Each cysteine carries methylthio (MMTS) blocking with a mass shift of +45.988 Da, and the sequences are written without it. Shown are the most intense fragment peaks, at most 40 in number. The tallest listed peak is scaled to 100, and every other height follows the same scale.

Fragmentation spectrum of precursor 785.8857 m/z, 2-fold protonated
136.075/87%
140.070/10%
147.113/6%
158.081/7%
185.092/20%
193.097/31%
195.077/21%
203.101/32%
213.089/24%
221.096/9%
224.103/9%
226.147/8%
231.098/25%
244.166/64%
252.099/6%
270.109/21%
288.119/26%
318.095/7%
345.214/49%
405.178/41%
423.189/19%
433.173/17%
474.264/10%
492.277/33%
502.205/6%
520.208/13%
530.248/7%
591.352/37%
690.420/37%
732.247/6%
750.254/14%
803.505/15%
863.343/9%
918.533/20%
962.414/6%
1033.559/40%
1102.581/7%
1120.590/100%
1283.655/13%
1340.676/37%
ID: ETGYSDDIVVFTPK
Probability: 0.99
Formula: C71H107N15O25
Calculated mass: 1569.7563 Da
Precursor error: +0.4 ppm
Bonds covered: 11 of 13
Source protein: protein disulfide-isomerase (HPBE_LOCUS18372, A0A183G8Y5)
Protein positions: 144-157
Protein's organism: Heligmosomoides polygyrus
Residues the ladder does not order: E1-T2, V10-F11
Ion assignments: y10 = 1120.590, Y immonium = 136.075, y2 = 244.166, y3 = 345.214, y9 = 1033.559, y12 = 1340.676, y5 = 591.352, y6 = 690.420, a2 = 203.101, b3 = 288.119, b2 = 231.098, b2-18 = 213.089, b3-18 = 270.109, y8 = 918.533, b4-18 = 433.173, y7 = 803.505, b7-18 = 750.254, b5-18 = 520.208, y11 = 1283.655, b8-18 = 863.343, y10-18 = 1102.581, int(SDD) = 318.095, y1 = 147.113, b9-18 = 962.414

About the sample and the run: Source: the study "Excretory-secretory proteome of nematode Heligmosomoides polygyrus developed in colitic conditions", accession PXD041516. Derived from Heligmosomoides polygyrus bakeri. Experimental condition: material: excretory-secretory products; time: L4 stage (6 days post infection). The digesting enzyme was trypsin. Acquired on LTQ Orbitrap Elite.